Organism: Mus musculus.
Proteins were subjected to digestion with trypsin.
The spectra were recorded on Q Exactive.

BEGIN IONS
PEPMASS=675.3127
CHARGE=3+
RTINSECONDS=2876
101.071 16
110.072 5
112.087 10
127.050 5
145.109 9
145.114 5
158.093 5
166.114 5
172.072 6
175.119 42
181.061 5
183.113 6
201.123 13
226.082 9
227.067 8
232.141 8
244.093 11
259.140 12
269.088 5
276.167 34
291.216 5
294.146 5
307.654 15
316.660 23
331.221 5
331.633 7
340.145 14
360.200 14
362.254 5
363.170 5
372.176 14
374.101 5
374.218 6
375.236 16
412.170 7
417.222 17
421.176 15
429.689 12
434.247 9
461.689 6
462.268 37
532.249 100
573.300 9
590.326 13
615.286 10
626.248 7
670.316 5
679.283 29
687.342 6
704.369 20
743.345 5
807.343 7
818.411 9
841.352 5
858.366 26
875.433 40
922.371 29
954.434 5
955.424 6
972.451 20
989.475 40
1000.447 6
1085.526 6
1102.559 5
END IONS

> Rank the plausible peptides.
[iTRAQ4plex]-SQGDM[Oxidation]QDLNGNNQSVTR, 0.99

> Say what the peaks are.
y1 175.119, y2 276.167, y3 375.236, y4 462.268, y5 590.326, y6 704.369, y7 818.411, y8 875.433, y9 989.475, y10 1102.559, b1 232.141, b2 360.200, b3 417.222, b4 532.249, b5 679.283, b6 807.343, b7 922.371, y1-NH3 158.093, y2-NH3 259.140, y5-NH3 573.300, y6-NH3 687.342, y9-NH3 972.451, y10-NH3 1085.526, b5-CH4SO 615.286, b6-CH4SO 743.345, b7-CH4SO 858.366, int(NG) 172.072, int(VT-H2O) 183.113, int(VT) 201.123, int(QD) 244.093, imm(Q) 101.071, imm(R-NH3) 112.087, intact tag 145.109

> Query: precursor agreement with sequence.
The m/z should be 675.3122 in theory, so the error is +0.8 ppm.

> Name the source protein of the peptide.
Signal transducer and activator of transcription 3 (Stat3, P42227), residues 181 to 197.

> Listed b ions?
b1, b2, b3, b4, b5, b6 and b7.

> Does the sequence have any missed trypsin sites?
No.